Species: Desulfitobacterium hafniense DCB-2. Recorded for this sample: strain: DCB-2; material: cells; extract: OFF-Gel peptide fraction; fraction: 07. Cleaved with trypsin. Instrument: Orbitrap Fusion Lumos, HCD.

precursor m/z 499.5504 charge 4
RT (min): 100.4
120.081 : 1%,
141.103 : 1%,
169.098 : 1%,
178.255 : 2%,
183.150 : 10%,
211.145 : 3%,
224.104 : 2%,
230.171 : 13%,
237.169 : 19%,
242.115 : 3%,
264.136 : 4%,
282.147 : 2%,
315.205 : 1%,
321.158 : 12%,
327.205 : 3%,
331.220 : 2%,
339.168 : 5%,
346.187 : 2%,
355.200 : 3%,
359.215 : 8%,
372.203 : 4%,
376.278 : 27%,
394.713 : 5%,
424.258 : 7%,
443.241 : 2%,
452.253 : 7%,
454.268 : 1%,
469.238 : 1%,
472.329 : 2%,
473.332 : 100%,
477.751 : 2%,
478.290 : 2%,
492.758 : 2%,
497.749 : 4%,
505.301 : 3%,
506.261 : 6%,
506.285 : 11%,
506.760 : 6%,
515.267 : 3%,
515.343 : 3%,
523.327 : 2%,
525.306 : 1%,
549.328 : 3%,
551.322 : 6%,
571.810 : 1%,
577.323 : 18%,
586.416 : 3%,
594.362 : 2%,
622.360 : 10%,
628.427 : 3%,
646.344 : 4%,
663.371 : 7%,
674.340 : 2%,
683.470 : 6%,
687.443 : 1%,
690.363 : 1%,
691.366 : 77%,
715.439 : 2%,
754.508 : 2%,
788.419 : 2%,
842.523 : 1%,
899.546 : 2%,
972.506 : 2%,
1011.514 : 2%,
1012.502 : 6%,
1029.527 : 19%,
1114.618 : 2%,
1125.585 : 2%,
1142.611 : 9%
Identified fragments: immonium F at 120.081 | internal AP-CO at 141.103 | internal AP at 169.098 | internal PL-CO at 183.150 | internal PL at 211.145 | internal PSG-H2O at 224.104 | tag ion at 230.171 | y2++ at 237.169 | internal PSG at 242.115 | internal PPS-H2O at 264.136 | internal PPS at 282.147 | a1+ at 331.220 | internal PPSG at 339.168 | internal PSGL at 355.200 | b1+ at 359.215 | y1+ at 376.278 | internal PPSGL at 452.253 | internal PSGLV at 454.268 | y2+ at 473.332 | a2+ at 478.290 | b2+ at 506.285 | internal PSGLVA at 525.306 | a3+ at 549.328 | internal PPSGLV at 551.322 | b3+ at 577.323 | y3+ at 586.416 | a4+ at 663.371 | b4-NH3+ at 674.340 | y4+ at 683.470 | b4+ at 691.366 | y5+ at 754.508 | b5+ at 788.419 | b7+ at 972.506 | b8-H2O+ at 1011.514 | b8-NH3+ at 1012.502 | b8+ at 1029.527 | a9+ at 1114.618 | b9-NH3+ at 1125.585 | b9+ at 1142.611
Putative IDs:
1) [TMT6plex]-EFANPPSGLVAPLPK[TMT6plex] (secure)
Mods: a TMT 6/10/11-plex tag on the N-terminus and a TMT 6/10/11-plex tag on K15; Monoisotopic mass: 1994.1606 Da; Mass error: +5.9 ppm; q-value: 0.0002; Residues the ladder does not order: P6-S7